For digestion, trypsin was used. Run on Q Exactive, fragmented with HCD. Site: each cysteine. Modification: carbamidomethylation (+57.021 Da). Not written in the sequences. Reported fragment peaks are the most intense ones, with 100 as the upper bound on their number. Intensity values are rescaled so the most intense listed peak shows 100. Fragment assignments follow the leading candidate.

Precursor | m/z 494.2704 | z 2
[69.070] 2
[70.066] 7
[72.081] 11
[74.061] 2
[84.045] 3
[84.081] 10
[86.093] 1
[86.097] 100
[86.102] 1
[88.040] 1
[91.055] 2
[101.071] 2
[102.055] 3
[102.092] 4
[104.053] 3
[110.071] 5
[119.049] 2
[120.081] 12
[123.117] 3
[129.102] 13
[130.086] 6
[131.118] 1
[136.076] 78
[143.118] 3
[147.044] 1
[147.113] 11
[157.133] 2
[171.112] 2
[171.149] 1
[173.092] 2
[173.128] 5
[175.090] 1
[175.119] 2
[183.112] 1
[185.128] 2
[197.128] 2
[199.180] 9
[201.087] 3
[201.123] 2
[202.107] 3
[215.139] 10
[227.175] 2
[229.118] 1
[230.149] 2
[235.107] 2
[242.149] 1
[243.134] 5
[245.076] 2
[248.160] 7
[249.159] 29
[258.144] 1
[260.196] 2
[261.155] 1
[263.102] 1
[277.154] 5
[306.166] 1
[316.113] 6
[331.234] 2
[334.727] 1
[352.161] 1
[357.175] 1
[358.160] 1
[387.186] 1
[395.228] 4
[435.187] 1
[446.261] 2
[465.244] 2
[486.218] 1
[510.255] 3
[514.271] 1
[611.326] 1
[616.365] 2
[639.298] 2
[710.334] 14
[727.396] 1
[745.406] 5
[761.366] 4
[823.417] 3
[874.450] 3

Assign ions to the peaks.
{"y1": 147.113, "y2": 260.196, "y3": 331.234, "y4": 446.261, "y6": 616.365, "y7": 745.406, "y8": 874.450, "b2": 243.134, "y1-H2O": 129.102, "y1-NH3": 130.086, "y7-H2O": 727.396, "b6-H2O": 639.298, "b7-H2O": 710.334, "b8-H2O": 823.417, "a2": 215.139, "EEG internal": 316.113, "GIDA internal": 357.175, "immonium E-H2O": 84.045, "immonium K-NH3": 84.081, "immonium L/I": 86.097, "immonium D": 88.040, "immonium E": 102.055}

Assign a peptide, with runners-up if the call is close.
IEEGIDALK
Chance of being right: 99%

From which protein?
Carboxyl transferase (Cthe_0699, A3DDA5, Acetivibrio thermocellus), residues 135 to 143.

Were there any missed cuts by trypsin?
No missed cleavages.